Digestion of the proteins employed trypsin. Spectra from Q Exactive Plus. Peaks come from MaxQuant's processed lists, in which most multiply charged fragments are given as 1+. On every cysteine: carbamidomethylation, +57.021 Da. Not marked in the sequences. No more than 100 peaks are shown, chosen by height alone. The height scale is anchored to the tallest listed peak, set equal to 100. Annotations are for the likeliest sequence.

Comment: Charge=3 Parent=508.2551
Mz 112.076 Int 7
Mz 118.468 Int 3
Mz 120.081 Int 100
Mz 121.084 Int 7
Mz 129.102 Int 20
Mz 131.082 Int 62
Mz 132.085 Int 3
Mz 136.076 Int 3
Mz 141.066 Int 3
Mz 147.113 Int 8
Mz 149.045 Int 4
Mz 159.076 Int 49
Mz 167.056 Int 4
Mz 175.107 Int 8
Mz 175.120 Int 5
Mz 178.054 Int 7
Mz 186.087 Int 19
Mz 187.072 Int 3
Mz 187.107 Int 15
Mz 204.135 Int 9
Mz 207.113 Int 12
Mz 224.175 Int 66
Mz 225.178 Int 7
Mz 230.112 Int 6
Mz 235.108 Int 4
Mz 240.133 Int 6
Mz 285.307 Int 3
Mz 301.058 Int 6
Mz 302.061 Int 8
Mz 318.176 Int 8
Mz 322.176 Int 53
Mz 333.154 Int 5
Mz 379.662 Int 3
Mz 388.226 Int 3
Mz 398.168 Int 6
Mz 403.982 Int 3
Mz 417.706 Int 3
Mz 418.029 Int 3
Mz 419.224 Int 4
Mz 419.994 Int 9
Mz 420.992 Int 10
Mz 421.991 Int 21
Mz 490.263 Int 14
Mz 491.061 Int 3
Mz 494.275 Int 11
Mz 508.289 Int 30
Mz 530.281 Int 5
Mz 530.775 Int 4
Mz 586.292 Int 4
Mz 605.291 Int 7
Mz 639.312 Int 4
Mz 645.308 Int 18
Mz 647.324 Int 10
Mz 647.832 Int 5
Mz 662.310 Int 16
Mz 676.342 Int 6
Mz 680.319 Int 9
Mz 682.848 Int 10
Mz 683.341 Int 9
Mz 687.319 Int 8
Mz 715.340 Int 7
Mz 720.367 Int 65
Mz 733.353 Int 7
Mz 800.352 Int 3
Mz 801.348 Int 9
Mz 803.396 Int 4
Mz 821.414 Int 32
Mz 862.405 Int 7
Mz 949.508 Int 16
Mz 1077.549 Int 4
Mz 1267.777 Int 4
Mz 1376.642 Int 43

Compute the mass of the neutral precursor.
Subtract 1.00728 from the m/z and multiply the result by 3: 1521.743 Da.

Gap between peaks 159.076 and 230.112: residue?
Taking the difference yields 71.036, in agreement with alanine (A), residue mass 71.037.

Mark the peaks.
y(1) 175.12, y(4) 494.28, y(6) 720.37, y(7) 821.41, y(8) 949.51, y(9) 1077.55, y(11)++ 647.32, y(12)++ 682.85, b(2) 159.08, b(3) 230.11, b(8) 803.40, b(12)++ 639.31, y(9)-H2O++ 530.28, y(9)-NH3++ 530.78, b(2)-H2O 141.07, a(2) 131.08, imm(F) 120.08, imm(F) iso1 121.08, a(2) iso1 132.09

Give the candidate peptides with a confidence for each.
1) SAASEQKTPEFTAR: very high, 99%

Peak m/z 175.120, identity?
The ion y(1) accounts for m/z 175.120: the last residue (R), charge 1+.

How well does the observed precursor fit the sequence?
+0.7 ppm, based on a calculated m/z of 508.2547.

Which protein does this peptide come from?
Tetratricopeptide repeat-containing protein (SAMN05444388_10615, A0A1M5PRA7), residues 450 to 463.

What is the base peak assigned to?
The peak at m/z 120.081 is assigned to imm(F), which represents the immonium ion of phenylalanine.